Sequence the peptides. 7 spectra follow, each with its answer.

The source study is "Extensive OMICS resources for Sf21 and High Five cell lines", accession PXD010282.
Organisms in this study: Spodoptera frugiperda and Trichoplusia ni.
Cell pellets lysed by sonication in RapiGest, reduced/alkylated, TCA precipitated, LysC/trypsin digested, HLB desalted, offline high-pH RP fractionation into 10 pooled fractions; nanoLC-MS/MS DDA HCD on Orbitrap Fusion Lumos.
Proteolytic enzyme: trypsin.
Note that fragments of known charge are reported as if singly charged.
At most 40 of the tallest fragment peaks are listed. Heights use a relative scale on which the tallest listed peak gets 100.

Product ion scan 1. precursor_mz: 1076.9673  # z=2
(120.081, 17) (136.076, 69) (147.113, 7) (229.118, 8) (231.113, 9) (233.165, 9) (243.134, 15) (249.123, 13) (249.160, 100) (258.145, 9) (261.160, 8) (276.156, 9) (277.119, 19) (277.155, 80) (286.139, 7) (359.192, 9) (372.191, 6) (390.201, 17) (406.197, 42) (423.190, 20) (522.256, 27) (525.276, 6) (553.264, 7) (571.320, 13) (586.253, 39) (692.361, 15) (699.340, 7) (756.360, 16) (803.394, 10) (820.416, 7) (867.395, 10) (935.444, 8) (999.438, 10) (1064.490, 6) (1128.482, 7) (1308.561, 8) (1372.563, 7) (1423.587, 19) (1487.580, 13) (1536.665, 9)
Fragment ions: a2 at 249.160 | b2 at 277.155 | imm. Y at 136.076 | b3 at 406.197 | y4 at 586.253 | y4-CH4SO at 522.256 | y3 at 423.190 | internal EF at 277.119 | y12-CH4SO at 1423.587 | internal LEF at 390.201 | imm. F at 120.081 | y6 at 756.360 | internal LE at 243.134 | y6-CH4SO at 692.361 | internal EF-CO at 249.123 | y12 at 1487.580 | y7-NH3 at 867.395 | y8 at 999.438 | y13-CH4SO at 1536.665 | y3-CH4SO at 359.192 | y2-H2O at 258.145 | y2 at 276.156 | internal FL-CO at 233.165 | y11-CH4SO at 1308.561 | y8-CH4SO at 935.444 | internal LD at 229.118 | internal FL at 261.160 | y7-CH4SO at 820.416 | b4 at 553.264 | y5 at 699.340 | y1 at 147.113 | y9 at 1128.482 | y11 at 1372.563 | internal LEF-H2O at 372.191 | y9-CH4SO at 1064.490
Match: YLEFLDDEEDQGIYM[+15.9949]EK
Estimated confidence: 99%
Bond coverage: 13 of 16 | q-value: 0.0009 | Specificity: one end was not made by the enzyme

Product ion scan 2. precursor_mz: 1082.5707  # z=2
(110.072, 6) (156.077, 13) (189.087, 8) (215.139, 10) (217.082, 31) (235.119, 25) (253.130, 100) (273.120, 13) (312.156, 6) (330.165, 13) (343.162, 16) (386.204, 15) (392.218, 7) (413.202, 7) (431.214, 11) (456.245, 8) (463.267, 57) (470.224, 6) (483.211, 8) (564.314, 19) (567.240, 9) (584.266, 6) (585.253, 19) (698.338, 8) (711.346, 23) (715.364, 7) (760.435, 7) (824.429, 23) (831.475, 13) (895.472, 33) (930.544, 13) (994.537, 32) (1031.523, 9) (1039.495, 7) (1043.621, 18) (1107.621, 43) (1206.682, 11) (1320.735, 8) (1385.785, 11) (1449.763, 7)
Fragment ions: y2 at 253.130 | y4 at 463.267 | y10 at 1107.621 | y8 at 895.472 | y9 at 994.537 | b2 at 217.082 | y2-H2O at 235.119 | y6 at 711.346 | y7 at 824.429 | y5 at 564.314 | b6-NH3 at 585.253 | y10-CH4SO at 1043.621 | internal ENV at 343.162 | internal LTGN at 386.204 | y1 at 156.077 | b3 at 330.165 | y9-CH4SO at 930.544 | internal TGN at 273.120 | y8-CH4SO at 831.475 | y13-CH4SO at 1385.785 | y11 at 1206.682 | b4 at 431.214 | internal LT at 215.139 | y12 at 1320.735 | internal LENV at 456.245 | b7-NH3 at 698.338 | a2 at 189.087 | b7 at 715.364 | y7-CH4SO at 760.435 | b4-H2O at 413.202 | b10-H2O at 1039.495 | y13 at 1449.763 | b5-H2O at 470.224 | b6-H2O at 584.266 | imm. H at 110.072 | b3-H2O at 312.156
Match: SELTGNLENVIVALM[+15.9949]TPLPH
Estimated confidence: 99%
Bond coverage: 15 of 19 | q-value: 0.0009 | From protein: Annexin (LOC118278138, A0A9R0DZT6) | Organism: Spodoptera frugiperda | Specificity: one end was not made by the enzyme

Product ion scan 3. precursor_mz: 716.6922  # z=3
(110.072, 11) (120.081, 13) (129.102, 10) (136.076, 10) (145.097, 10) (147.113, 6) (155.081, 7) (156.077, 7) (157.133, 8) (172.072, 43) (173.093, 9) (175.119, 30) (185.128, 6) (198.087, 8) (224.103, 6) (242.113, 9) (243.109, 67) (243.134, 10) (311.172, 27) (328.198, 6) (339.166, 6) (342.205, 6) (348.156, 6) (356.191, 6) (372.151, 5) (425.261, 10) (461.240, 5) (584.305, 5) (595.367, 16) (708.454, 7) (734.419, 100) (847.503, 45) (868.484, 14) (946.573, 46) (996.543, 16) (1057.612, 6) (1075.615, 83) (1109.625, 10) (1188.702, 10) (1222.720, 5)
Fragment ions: y1 at 175.119 | y5 at 595.367 | y8 at 996.543 | y7 at 868.484 | imm. H at 110.072 | y3 at 425.261 | a2 at 145.097 | y9 at 1109.625 | b2 at 173.093 | b3-H2O at 242.113 | y6 at 708.454 | b2-H2O at 155.081 | y10 at 1222.720
Match: ATSAASM[+15.9949]QC[+57.0215]LLQC[+57.0215]LGILHR via the M+2 peak
Estimated confidence: 99%
Bond coverage: 9 of 18 | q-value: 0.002

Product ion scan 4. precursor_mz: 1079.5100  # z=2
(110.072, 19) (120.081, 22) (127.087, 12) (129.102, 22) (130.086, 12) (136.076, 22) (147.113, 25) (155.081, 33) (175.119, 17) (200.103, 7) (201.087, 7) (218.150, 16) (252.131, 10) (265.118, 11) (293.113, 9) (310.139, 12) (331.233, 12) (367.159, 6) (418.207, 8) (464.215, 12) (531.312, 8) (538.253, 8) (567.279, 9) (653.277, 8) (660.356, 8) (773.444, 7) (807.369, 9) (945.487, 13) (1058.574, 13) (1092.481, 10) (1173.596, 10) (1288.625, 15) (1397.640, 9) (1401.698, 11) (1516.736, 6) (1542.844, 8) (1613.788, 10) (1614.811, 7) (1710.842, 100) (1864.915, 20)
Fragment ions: y16 at 1710.842 | internal PG at 155.081 | y1 at 147.113 | y1-H2O at 129.102 | imm. Y at 136.076 | y18 at 1864.915 | y2 at 218.150 | y12 at 1288.625 | y9 at 945.487 | y10 at 1058.574 | y3 at 331.233 | internal PGPPD at 464.215 | internal PG-CO at 127.087 | y1-NH3 at 130.086 | internal PPD at 310.139 | y13 at 1401.698 | a2 at 265.118 | y11 at 1173.596 | y15 at 1613.788 | b2 at 293.113 | internal PPDID at 538.253 | y5 at 531.312 | internal PPDIDD at 653.277 | y6 at 660.356 | internal EA at 201.087 | y7 at 773.444 | internal GPPD at 367.159 | y14 at 1516.736
Match: YEPGPPDIDDLGDIEAELAK via the M+1 peak
Estimated confidence: 90%
Bond coverage: 15 of 19 | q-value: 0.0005

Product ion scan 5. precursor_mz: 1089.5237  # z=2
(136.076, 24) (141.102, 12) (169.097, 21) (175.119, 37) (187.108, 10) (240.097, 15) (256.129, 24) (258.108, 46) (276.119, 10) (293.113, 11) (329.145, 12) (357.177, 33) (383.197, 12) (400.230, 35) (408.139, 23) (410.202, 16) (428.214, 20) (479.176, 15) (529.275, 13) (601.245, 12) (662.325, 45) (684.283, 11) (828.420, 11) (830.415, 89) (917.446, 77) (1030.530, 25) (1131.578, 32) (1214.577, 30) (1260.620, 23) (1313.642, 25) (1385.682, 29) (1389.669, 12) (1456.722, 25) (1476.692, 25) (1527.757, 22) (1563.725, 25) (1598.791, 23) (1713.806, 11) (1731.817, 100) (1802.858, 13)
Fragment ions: y1 at 175.119 | y3 at 400.230 | internal DAVA at 357.177 | y11 at 1214.577 | y12 at 1313.642 | imm. Y at 136.076 | b3 at 408.139 | b4 at 479.176 | y4 at 529.275 | b2 at 293.113 | y7 at 828.420
Match: YEDAVAAAAVNNSAGIEEPQR via the M+3 peak
Estimated confidence: 90%
Bond coverage: 9 of 20 | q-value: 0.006 | From protein: Dynamin-like GTPase OPA1, mitochondrial (LOC118276643, A0A9R0F097) | Organism: Spodoptera frugiperda

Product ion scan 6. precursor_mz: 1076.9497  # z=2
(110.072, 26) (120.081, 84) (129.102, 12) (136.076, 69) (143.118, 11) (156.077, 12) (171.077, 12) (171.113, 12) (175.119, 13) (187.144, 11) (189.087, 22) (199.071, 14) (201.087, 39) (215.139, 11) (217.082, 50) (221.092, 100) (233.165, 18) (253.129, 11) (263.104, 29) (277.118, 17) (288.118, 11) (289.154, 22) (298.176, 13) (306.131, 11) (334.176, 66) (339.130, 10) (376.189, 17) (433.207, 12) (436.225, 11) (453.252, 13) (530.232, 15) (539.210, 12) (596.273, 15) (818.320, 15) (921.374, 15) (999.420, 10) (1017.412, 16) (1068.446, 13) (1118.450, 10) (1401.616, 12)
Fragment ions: b2 at 221.092 | imm. F at 120.081 | imm. Y at 136.076 | b3 at 334.176 | internal SE at 217.082 | y2-H2O at 201.087 | internal FD at 263.104 | imm. H at 110.072 | internal TS at 189.087 | internal LFD at 376.189 | internal FE at 277.118 | y9 at 1017.412 | b5 at 596.273 | internal SE-H2O at 199.071 | prec-NH3(2+) at 1068.446 | internal TS-H2O at 171.077 | b11 at 1401.616 | internal GLFD at 433.207 | internal GL at 171.113 | internal GL-CO at 143.118 | y3-H2O at 288.118 | y3 at 306.131 | y10 at 1118.450
Match: YGLFDFEYTHQC[+57.0215]QGTSEA
Estimated confidence: 90%
Bond coverage: 7 of 17 | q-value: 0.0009 | Specificity: one end was not made by the enzyme

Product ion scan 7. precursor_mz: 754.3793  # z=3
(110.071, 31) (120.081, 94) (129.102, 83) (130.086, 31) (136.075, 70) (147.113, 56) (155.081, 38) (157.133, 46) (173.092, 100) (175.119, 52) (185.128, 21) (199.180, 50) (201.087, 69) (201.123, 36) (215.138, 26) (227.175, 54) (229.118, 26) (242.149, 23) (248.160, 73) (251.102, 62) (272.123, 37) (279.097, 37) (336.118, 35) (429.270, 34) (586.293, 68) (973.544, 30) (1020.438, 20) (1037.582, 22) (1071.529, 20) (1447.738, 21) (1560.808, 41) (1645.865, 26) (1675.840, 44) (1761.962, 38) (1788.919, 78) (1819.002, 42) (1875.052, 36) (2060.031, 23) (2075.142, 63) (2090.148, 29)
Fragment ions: a2 at 173.092 | y1-H2O at 129.102 | y15 at 1788.919 | y2 at 248.160 | b2 at 201.087 | y1 at 147.113 | y14 at 1675.840 | y13 at 1560.808 | internal N[+0.9840]GV at 272.123 | y1-NH3 at 130.086 | y18 at 2060.031 | y12 at 1447.738
Match: AEN[+0.9840]GVLDIEETVRDVELETK via the M+1 peak
Estimated confidence: 90%
Bond coverage: 7 of 19